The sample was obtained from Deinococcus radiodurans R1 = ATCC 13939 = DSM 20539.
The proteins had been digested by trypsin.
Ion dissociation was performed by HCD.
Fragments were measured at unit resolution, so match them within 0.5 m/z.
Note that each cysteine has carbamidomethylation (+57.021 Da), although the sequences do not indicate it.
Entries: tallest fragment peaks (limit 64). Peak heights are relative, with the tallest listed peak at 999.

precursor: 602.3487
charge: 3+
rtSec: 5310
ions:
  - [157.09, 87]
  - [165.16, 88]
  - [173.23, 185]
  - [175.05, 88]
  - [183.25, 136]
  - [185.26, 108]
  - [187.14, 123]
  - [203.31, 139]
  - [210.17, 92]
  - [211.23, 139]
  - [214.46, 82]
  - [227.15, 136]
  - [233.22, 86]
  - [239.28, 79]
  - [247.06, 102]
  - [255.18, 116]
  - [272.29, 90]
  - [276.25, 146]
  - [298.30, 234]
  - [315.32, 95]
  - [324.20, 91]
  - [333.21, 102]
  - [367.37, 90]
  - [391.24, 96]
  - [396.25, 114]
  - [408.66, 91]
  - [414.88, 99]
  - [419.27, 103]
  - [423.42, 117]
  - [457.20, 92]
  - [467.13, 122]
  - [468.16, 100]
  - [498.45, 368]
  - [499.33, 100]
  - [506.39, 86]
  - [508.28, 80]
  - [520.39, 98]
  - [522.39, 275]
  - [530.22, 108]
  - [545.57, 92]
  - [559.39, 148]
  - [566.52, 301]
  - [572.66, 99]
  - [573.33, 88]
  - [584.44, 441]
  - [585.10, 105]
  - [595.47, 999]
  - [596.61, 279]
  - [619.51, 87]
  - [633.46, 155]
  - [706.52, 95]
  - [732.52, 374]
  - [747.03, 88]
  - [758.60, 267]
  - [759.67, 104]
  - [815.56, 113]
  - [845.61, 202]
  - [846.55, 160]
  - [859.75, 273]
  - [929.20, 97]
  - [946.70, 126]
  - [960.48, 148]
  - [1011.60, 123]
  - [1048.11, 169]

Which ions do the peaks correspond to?
y_2 (272.29), y_4 (498.45), y_5 (595.47), y_5^2 (298.30), y_6 (758.60), y_7 (859.75), b_2 (211.23), b_4 (419.27), b_6 (633.46), b_7 (732.52), b_8 (845.61), b_8^2 (423.42), b_9 (946.70), a_2 (183.25), a_5 (506.39), y_4+i (499.33), y_5+i (596.61), y_6+i (759.67)

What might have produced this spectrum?
IPHADVVLTTYPLLPR
Confidence in the match: 99%
Lower-ranked matches: none in contention

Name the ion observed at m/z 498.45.
The ion observed at m/z 498.45 is y_4. It represents the last 4 residues (LLPR), charge 1+.

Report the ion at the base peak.
That peak, m/z 595.47, is y_5: the last 5 residues (PLLPR), charge 1+.

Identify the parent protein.
DNA helicase, SNF2/RAD54 family (DR_1259, Q9RUX1), residues 218 to 233.